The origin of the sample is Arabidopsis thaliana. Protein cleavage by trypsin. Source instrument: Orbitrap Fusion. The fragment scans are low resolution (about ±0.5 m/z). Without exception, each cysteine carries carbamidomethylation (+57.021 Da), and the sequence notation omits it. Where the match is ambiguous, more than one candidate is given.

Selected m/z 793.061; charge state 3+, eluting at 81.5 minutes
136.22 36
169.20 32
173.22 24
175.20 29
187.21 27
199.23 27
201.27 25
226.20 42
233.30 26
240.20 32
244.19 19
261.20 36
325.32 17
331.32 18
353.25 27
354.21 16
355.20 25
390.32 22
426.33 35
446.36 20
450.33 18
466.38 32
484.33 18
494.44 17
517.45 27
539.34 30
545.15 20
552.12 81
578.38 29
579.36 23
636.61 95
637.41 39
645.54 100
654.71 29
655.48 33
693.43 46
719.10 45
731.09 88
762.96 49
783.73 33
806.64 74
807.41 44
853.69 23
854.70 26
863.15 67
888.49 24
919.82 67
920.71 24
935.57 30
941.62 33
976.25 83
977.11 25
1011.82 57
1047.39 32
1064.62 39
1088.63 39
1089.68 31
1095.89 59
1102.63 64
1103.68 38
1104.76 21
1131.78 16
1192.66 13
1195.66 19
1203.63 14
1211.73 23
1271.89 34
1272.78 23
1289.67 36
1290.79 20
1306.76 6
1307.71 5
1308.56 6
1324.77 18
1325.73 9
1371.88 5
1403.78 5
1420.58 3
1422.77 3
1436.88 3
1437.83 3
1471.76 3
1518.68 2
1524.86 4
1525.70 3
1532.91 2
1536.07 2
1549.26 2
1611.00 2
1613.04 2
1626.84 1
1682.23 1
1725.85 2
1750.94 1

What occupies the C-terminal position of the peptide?
R = arginine.

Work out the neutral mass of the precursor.
It is 2376.161 Da, since (m/z − 1.00728) × 3 gives that value.

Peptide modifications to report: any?
None to report.

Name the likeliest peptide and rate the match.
{"ISPSLQSEVFPQEELDQFQR": "99%"}

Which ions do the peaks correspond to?
173.22  a2
175.20  y1
201.27  b2
450.33  y3
545.15  b10²⁺
578.38  y4
645.54  y10²⁺
693.43  y5
719.10  y11²⁺
806.64  y6
935.57  y7
941.62  b9
1064.62  y8
1088.63  b10
1089.68  b10 13C
1192.66  y9
1289.67  y10
1290.79  y10 13C
1436.88  y11
1437.83  y11 13C

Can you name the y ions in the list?
y1, y3, y4, y5, y6, y7, y8, y9, y10 and y11.

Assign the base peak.
Assignment for m/z 645.54: y10²⁺, i.e. the last 10 residues (PQEELDQFQR), charge 2+.